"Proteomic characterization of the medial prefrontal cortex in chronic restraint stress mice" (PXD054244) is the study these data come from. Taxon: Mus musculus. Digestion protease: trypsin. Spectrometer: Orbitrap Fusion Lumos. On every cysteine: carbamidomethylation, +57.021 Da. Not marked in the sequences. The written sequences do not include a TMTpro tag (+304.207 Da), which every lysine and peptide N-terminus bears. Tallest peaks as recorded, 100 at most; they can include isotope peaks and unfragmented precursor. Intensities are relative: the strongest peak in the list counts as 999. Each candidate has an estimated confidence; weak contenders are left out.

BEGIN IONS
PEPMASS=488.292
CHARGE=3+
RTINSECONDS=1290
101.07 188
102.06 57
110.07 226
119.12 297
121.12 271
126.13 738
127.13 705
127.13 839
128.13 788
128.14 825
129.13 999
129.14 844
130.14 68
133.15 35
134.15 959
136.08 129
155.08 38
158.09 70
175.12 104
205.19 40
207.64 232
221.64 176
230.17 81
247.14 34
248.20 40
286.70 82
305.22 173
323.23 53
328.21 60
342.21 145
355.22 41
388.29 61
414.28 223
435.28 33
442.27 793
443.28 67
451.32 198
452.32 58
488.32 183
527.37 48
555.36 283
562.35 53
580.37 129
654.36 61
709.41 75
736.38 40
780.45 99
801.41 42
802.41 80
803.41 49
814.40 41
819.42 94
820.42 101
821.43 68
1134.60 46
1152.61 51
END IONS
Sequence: HLQAEEK
How sure: high
Close rivals: -
Modifications: only the fixed ones; Monoisotopic mass: 1461.8437 Da; Intensity explained: 80%; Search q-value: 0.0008; Protein: E3 ubiquitin-protein ligase TRIM35 (Trim35, Q8C006); Species: Mus musculus; Order taken from the database: none
Interpreted peaks: 101.07 = imm(Q), 102.06 = imm(E), 110.07 = imm(H), 126.13 = reporter ion, 127.13 = reporter ion, 127.13 = reporter ion, 128.13 = reporter ion, 128.14 = reporter ion, 129.13 = reporter ion, 129.14 = reporter ion, 130.14 = reporter ion, 133.15 = reporter ion, 134.15 = reporter ion, 221.64 = b1^2, 305.22 = intact tag, 342.21 = b3^2, 414.28 = a1, 442.27 = b1, 443.28 = b1 M+1, 451.32 = y1, 452.32 = y1 M+1, 527.37 = a2, 555.36 = b2, 562.35 = y2-18, 580.37 = y2, 709.41 = y3, 780.45 = y4